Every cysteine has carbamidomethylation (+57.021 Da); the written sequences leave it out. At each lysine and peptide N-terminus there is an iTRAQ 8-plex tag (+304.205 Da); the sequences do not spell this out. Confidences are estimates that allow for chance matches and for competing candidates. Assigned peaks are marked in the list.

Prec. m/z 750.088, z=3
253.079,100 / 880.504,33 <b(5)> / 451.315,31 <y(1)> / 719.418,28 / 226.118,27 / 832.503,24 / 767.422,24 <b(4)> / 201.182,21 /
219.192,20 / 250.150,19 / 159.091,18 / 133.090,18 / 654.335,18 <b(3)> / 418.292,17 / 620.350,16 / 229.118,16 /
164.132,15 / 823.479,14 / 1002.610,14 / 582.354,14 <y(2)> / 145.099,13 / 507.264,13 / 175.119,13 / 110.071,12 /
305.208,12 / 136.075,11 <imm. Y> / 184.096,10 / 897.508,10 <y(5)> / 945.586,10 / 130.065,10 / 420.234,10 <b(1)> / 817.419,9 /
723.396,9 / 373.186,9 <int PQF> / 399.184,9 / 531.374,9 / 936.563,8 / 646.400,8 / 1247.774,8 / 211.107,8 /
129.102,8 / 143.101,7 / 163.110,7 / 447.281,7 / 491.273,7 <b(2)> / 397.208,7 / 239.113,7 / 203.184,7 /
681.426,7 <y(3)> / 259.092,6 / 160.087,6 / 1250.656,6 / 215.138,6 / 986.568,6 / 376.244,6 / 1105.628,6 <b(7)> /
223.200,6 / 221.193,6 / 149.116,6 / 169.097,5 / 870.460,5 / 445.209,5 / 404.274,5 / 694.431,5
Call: DAYILPQFVTDVMK - 0.99
Cleavages seen: 10 of 13
From protein: Putative ATP-binding cassette sub-family E member 1 (C7M84_002340, A0A423TR64)
Residues: 443-456

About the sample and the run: Organism: Penaeus vannamei. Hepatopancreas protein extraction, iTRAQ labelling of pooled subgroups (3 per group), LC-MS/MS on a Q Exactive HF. Proteolytic enzyme: trypsin. Acquisition was done on Q Exactive HF.